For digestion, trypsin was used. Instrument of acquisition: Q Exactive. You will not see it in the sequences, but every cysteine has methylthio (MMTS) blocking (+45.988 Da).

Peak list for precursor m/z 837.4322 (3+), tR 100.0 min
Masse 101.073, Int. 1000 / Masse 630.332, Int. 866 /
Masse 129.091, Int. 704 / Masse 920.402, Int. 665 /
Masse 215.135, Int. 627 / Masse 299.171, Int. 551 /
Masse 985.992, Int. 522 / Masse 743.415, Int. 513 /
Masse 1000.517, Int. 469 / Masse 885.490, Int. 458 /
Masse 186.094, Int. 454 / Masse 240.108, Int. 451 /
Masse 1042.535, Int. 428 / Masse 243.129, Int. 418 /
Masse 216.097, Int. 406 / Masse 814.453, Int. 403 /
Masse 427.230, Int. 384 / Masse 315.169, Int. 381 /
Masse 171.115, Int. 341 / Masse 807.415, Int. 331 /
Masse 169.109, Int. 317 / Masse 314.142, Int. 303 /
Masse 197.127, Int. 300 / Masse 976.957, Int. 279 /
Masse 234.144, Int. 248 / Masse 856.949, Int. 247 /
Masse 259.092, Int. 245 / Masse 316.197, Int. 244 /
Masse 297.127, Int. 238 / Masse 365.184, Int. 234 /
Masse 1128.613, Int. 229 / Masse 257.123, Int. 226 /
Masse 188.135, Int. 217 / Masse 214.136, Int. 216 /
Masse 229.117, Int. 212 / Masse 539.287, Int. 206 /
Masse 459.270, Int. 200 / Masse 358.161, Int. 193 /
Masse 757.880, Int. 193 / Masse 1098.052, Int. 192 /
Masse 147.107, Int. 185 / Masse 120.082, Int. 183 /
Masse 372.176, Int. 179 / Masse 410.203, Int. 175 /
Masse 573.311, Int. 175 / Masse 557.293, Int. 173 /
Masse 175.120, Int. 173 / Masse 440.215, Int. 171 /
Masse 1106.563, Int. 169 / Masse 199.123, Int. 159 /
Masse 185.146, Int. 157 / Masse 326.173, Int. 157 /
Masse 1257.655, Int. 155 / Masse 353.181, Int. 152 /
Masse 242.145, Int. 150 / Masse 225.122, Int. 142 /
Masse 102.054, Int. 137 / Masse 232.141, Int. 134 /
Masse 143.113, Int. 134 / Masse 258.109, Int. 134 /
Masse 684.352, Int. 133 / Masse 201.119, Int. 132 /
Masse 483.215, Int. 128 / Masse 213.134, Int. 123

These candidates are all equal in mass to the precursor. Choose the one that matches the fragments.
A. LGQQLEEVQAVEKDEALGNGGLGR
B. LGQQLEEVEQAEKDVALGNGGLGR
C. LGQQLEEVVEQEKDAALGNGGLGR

C
Per candidate, the matched b and y ions number 15 for A, 15 for B and 20 for C.

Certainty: very strong, 99%
Fragment matches: [(102.054, "E immonium"), (171.115, "b(2)"), (175.120, "y(1)"), (232.141, "y(2)"), (258.109, "internal DAA"), (299.171, "b(3)"), (358.161, "internal EEV"), (372.176, "internal LEE"), (410.203, "b(4)-NH3"), (427.230, "b(4)"), (459.270, "y(5)"), (573.311, "y(6)"), (630.332, "y(7)"), (684.352, "y(14)-H2O++"), (743.415, "y(8)"), (757.880, "y(15)++"), (807.415, "y(16)++"), (814.453, "y(9)"), (856.949, "y(17)++"), (885.490, "y(10)"), (985.992, "y(19)++"), (1000.517, "y(11)"), (1042.535, "y(20)++"), (1098.052, "y(21)-NH3++"), (1106.563, "y(21)++"), (1128.613, "y(12)"), (1257.655, "y(13)")]